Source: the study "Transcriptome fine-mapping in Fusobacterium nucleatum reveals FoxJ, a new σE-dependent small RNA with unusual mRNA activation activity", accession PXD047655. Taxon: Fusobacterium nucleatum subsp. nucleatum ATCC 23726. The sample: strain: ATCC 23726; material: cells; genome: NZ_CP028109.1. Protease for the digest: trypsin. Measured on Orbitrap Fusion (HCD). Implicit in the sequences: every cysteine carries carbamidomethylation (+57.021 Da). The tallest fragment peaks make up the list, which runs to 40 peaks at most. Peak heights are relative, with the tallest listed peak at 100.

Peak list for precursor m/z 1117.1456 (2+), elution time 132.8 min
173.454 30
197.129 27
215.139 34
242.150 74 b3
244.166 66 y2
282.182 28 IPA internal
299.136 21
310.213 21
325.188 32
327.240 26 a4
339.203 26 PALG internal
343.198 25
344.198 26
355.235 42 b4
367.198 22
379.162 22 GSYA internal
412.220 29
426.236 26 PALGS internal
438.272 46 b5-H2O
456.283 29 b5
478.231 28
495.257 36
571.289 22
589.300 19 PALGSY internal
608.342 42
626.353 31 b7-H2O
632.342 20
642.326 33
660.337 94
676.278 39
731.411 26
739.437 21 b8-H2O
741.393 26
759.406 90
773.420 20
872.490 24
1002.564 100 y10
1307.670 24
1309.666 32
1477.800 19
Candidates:
1) AGIITSTIFTLIPALGSYAVPK 60%